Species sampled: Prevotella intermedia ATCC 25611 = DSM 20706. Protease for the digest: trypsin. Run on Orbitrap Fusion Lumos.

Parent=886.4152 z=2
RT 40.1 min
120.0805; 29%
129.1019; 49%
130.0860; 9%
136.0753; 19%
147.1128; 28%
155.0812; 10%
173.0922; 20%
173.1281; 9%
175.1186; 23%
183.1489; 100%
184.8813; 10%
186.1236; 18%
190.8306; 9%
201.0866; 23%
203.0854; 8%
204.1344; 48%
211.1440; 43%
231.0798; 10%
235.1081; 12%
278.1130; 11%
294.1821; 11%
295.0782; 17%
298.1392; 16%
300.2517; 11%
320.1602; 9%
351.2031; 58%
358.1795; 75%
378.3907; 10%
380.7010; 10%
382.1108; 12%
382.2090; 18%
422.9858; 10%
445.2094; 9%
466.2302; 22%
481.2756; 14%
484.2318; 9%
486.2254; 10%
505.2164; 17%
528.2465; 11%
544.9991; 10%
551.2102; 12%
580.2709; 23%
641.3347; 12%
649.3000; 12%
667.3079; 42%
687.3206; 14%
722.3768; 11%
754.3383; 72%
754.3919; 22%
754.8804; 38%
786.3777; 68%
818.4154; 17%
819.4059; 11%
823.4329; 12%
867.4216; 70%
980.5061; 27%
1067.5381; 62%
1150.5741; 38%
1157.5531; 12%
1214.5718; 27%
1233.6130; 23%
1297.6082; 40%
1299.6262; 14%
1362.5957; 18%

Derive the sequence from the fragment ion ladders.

A precursor at m/z 886.4152 with charge 2+ means a neutral mass of 1770.816 Da.

Starting from water plus a proton (19.018), the y series reads from the C-terminus:
y1 147.1128: +128.0950 = K
y2 204.1344: +57.0216 = G
y3 351.2031: +147.0687 = F
y4 466.2302: +115.0271 = D
y5 580.2709: +114.0407 = N
y6 667.3079: +87.0370 = S
y7 754.3383: +87.0304 = S
y8 867.4216: +113.0833 = L/I
y9 980.5061: +113.0845 = L/I
y10 1067.5381: +87.0320 = S
y11 1214.5718: +147.0337 = M(+15.99)
Subtract the last y ion from the whole peptide (MH+): 557.25 = residues left unassigned

Take a proton (1.007) as the start and read the b series from the N-terminus:
b2 201.0866: +200.0793 = a mass that would fit A + E
b3 298.1392: +97.0526 = P

Across the two ladders, b 298.1392 to the complement of y 1214.5718: 260.12 = a mass that would fit L/I + M(+15.99), or P + Y

The steps fix {200.0793}P{260.12}M[Oxidation]SLLSSNDFGK, where a mass stands for residues that they leave open. Leu and Ile weigh the same, so both are written L.

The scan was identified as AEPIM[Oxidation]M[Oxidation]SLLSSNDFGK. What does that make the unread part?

200.0793 = AE (calculated 200.080)
260.12 = IM[Oxidation] (calculated 260.119)
Calculated mass 1770.817 Da; observed 1770.816 Da.

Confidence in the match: 99%
Annotated peaks:
* 183.1489 = int. PI-CO
* 358.1795 = int. PIM[Oxidation]
* 754.3383 = y7
* 867.4216 = y8
* 786.3777 = y14 2+
* 1067.5381 = y10
* 351.2031 = y3
* 129.1019 = y1-H2O
* 204.1344 = y2
* 211.1440 = int. PI
* 667.3079 = y6
* 1297.6082 = y12-CH4SO
* 1150.5741 = y11-CH4SO
* 120.0805 = imm(F)
* 147.1128 = y1
* 980.5061 = y9
* 1214.5718 = y11
* 201.0866 = b2
* 580.2709 = y5
* 466.2302 = y4
* 173.0922 = a2
* 186.1236 = y2-H2O
* 505.2164 = int. PIM[Oxidation]M[Oxidation]
* 295.0782 = int. M[Oxidation]M[Oxidation]
* 298.1392 = b3
* 649.3000 = y6-H2O
* 382.1108 = int. M[Oxidation]M[Oxidation]S
* 130.0860 = y1-NH3